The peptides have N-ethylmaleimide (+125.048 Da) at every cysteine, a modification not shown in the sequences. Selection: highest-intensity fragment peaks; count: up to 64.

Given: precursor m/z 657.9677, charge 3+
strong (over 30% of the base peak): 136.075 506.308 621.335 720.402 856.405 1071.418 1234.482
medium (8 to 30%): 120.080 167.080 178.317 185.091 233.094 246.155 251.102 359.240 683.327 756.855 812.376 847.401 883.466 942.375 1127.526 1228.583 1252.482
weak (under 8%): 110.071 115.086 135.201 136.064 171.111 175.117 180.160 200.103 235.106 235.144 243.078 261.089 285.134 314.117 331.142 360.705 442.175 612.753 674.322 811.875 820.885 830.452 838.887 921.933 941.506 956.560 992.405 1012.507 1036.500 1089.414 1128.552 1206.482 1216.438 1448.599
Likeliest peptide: EMAQFHTDEYVDFLAR, very strong, 99%
PTMs: none; Theoretical neutral mass: 1970.8833 Da; Precursor mass error: -1.0 ppm; Bond coverage: 15 of 15; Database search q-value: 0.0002
Explained peaks: 175.117 y_1 +R; 246.155 y_2 +A; 359.240 y_3 +L; 506.308 y_4 +F; 621.335 y_5 +D; 720.402 y_6 +V; 360.705 y_6^2; 883.466 y_7 +Y; 1012.507 y_8 +E; 1127.526 y_9 +D; 1228.583 y_10 +T; 683.327 y_11^2 +H; 756.855 y_12^2 +F; 820.885 y_13^2 +Q; 856.405 y_14^2 +A; 921.933 y_15^2 +M; 261.089 b_2 +EM; 1089.414 b_9; 1252.482 b_10 +Y; 674.322 y_11-H2O^2; 811.875 y_13-H2O^2; 812.376 y_13-NH3^2; 847.401 y_14-H2O^2; 243.078 b_2-H2O; 314.117 b_3-H2O; 442.175 b_4-H2O; 942.375 b_8-H2O; 1071.418 b_9-H2O; 1234.482 b_10-H2O; 233.094 a_2; 200.103 int. AQ; 285.134 int. FH; 331.142 int. MAQ; 110.071 imm H; 120.080 imm F; 136.075 imm Y

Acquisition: Organisms in this study: Yarrowia lipolytica and Rhodotorula toruloides. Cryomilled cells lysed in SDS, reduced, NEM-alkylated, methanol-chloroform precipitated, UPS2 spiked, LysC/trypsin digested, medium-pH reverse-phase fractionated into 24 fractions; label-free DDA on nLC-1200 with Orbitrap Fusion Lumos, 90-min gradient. Conditions of this sample: strain: IFO0880; material: cells; method: label-free data-dependent acquisition, Orbitrap Fusion Lumos. enzyme=trypsin. Fragmentation technique: HCD.